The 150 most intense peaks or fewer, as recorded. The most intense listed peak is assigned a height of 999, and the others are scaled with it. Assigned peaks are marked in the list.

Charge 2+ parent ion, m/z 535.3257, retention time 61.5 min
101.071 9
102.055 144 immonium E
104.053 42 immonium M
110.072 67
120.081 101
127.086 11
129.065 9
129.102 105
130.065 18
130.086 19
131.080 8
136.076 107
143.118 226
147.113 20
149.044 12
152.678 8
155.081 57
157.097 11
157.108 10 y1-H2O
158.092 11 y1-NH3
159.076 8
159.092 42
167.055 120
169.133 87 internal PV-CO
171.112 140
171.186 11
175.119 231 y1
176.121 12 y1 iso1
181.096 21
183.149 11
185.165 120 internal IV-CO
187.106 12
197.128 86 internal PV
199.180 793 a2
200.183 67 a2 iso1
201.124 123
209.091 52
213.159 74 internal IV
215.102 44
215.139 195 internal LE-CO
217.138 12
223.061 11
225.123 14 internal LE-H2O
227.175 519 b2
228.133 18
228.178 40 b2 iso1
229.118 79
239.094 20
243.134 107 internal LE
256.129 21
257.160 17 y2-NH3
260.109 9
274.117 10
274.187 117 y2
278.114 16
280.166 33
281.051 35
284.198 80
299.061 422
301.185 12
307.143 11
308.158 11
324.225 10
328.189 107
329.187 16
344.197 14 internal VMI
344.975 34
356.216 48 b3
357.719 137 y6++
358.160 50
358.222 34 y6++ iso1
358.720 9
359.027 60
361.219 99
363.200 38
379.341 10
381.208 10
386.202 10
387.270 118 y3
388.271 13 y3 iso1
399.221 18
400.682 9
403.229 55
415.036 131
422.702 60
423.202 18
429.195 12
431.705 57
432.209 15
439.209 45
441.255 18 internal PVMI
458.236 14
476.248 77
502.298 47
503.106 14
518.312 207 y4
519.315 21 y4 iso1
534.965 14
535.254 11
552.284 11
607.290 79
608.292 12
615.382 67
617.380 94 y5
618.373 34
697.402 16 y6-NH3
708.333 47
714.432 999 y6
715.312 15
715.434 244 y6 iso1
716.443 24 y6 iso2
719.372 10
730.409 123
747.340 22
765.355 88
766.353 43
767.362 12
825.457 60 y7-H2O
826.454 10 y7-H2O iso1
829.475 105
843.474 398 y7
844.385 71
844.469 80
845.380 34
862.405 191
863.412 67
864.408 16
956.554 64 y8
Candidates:
1) LLEPVMIVR: 99%
Formula: C49H88N12O12S
Mass error: +0.3 ppm
Matched intensity: 54%
Bonds covered: 8 of 8
From protein: V-type proton ATPase subunit E 2 (ATP6V1E2, Q96A05)
Protein's organism: Homo sapiens
Observed mass: 1068.637 Da
Residues whose order the peaks leave open: none

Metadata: Sample organism: Homo sapiens. Recorded for this sample: material: ejaculated spermatozoa. Protein digestion was performed with trypsin. Fragmentation: HCD.